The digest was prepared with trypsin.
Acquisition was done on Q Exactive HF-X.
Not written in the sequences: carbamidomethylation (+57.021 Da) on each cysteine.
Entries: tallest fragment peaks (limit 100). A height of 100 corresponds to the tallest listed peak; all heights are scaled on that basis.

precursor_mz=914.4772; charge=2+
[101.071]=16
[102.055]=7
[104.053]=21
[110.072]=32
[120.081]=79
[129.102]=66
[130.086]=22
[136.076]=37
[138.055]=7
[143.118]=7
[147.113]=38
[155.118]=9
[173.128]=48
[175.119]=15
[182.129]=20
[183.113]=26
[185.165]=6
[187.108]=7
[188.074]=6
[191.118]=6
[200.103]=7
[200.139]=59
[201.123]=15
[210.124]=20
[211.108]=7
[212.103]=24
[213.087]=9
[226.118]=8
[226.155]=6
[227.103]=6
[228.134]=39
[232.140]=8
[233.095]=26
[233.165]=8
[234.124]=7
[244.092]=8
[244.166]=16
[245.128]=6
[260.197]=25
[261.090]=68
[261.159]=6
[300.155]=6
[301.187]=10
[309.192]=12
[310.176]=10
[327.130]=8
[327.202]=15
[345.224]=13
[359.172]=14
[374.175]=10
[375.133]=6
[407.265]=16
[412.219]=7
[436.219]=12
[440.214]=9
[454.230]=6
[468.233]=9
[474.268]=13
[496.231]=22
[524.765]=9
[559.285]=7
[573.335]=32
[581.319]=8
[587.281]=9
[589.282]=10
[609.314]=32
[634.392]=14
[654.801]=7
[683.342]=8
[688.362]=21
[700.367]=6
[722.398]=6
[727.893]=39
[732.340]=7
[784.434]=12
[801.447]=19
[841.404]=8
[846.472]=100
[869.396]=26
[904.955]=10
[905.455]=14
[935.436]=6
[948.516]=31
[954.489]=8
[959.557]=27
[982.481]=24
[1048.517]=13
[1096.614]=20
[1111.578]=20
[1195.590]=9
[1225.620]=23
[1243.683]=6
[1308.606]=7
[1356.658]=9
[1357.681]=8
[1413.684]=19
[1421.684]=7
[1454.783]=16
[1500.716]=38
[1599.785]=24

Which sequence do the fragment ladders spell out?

Taking the precursor at m/z 914.4772 with its charge of 2+, we get a neutral mass of 1826.940 Da.

y ions in order from the C-terminus, measured from water plus a proton (19.018):
y1 147.113: +128.095 = K
y2 260.197: +113.084 = L/I
y3 407.265: +147.068 = F
y5 634.392: +227.127 = possibly A + R, or L/I + N, or Q + V (order not shown)
y7 846.472: +212.080 = possibly D + P (order not shown)
y8 959.557: +113.085 = L/I
y9 1096.614: +137.057 = H
y10 1243.683: +147.069 = F
y12 1454.783: +211.100 = possibly N + P (order not shown)
Delta mass, final y ion to intact peptide (MH+): 373.16 = a stretch that the mass alone does not identify

Here is the b series, read from the N-terminus and starting from a proton (1.007):
b2 261.090: +260.083 = possibly E + M (order not shown)
b3 374.175: +113.085 = L/I
b ion 732.340: +358.165 = a stretch that the mass alone does not identify
b ion 869.396: +137.056 = H
b ion 982.481: +113.085 = L/I
b ion 1308.606: +326.125 = a gap consistent with Y + Y
b ion 1421.684: +113.078 = L/I
Gap from the last b ion to MH+ - H2O: 388.25 = a stretch that the mass alone does not identify

From b 1308.606, y 634.392 and the neutral mass: 114.04 = N

Combined: [260.083 Da]L[211.100 Da]FHL[212.080 Da]NLFLK. These steps give only the mass of each gap. Each L may be isoleucine.

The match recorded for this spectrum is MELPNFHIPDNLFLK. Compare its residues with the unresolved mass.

ME accounts for the 260.083 gap (calc. 260.083).
PN accounts for the 211.100 gap (calc. 211.096).
PD accounts for the 212.080 gap (calc. 212.080).
Peptide mass: 1826.939 Da (calculated).

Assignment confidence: 0.99
Fragment annotation: 147.113 = y1, 260.197 = y2, 407.265 = y3, 634.392 = y5, 846.472 = y7, 959.557 = y8, 1096.614 = y9, 1243.683 = y10, 1454.783 = y12, 727.893 = y12^2+, 784.434 = y13^2+, 261.090 = b2, 374.175 = b3, 732.340 = b6, 869.396 = b7, 982.481 = b8, 1308.606 = b11, 654.801 = b11^2+, 1421.684 = b12, 129.102 = y1-H2O, 130.086 = y1-NH3, 233.095 = a2, 841.404 = a7, 954.489 = a8, 327.130 = internal PDN, 359.172 = internal PNF, 440.214 = internal IPDN, 454.230 = internal ELPN, 496.231 = internal PNFH, 587.281 = internal PDNLF, 609.314 = internal PNFHI, 700.367 = internal PDNLFL, 102.055 = imm(E), 104.053 = imm(M), 110.072 = imm(H), 120.081 = imm(F)